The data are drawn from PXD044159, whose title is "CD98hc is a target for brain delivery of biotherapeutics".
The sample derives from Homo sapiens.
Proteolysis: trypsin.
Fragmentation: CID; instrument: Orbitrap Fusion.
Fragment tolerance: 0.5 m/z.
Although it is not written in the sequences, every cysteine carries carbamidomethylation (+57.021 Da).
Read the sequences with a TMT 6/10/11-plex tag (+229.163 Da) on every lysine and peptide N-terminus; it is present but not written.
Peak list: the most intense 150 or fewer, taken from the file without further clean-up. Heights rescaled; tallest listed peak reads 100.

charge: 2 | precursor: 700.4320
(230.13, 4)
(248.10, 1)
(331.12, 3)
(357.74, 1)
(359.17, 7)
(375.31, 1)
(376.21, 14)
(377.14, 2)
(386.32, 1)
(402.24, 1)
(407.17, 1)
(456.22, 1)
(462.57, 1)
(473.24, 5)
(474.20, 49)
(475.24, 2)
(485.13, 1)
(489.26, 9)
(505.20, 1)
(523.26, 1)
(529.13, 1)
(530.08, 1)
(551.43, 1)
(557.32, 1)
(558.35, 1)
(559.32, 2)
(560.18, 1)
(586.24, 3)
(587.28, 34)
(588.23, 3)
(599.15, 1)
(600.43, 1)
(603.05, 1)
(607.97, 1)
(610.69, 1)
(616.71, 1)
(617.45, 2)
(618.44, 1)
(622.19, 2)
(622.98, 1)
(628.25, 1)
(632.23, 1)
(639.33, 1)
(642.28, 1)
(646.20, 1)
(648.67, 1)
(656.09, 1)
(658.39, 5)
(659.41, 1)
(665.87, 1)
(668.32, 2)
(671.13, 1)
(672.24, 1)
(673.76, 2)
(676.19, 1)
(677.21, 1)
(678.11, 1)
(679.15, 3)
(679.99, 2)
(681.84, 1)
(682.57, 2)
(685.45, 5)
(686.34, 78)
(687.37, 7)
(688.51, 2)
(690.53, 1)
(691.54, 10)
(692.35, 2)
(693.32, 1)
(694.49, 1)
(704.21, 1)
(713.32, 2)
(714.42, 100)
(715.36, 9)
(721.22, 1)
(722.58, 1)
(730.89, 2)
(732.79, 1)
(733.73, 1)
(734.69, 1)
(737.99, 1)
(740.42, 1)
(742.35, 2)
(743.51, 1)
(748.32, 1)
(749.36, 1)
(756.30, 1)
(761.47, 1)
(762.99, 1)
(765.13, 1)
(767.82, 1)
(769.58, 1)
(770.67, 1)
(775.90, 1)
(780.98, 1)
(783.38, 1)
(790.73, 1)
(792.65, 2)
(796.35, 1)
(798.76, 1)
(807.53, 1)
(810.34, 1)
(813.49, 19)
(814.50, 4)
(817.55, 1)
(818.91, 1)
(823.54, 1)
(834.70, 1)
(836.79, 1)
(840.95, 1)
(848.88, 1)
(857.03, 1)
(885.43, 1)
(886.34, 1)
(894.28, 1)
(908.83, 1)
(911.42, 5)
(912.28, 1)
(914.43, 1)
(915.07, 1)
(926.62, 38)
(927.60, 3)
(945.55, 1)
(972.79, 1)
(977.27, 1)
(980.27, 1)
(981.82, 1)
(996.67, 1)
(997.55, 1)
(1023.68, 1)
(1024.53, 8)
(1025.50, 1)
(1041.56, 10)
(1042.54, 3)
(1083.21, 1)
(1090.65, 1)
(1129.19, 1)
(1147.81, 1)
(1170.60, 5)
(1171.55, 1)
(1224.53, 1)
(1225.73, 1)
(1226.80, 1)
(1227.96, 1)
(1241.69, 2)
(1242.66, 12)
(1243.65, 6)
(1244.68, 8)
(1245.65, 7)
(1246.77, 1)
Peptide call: EDIVPQLK (99%)
Molecular formula: C58[13C]8H112N12[15N]2O18; Monoisotopic mass: 1398.8488 Da; Precursor error: +0.5 ppm; Share of listed intensity explained: 73%; Bonds covered: 7 of 7; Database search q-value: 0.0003; Measured neutral mass: 1398.849 Da; Order taken from the database: none
Peak identities: y1 = 376.21, y2 = 489.26, y3 = 617.45, y4 = 714.42, y5 = 813.49, y6 = 926.62, y7 = 1041.56, b2 = 474.20, b3 = 587.28, b4 = 686.34, b6 = 911.42, b7 = 1024.53, a1 = 331.12, a3 = 559.32, a4 = 658.39, precursor-H2O++ = 691.54, y1 M+1 = 377.14, b2 M+1 = 475.24, b3 M+1 = 588.23, y3 M+1 = 618.44, b4 M+1 = 687.37, y4 M+1 = 715.36, y5 M+1 = 814.50, b6 M+1 = 912.28, y6 M+1 = 927.60, b7 M+1 = 1025.50, y7 M+1 = 1042.54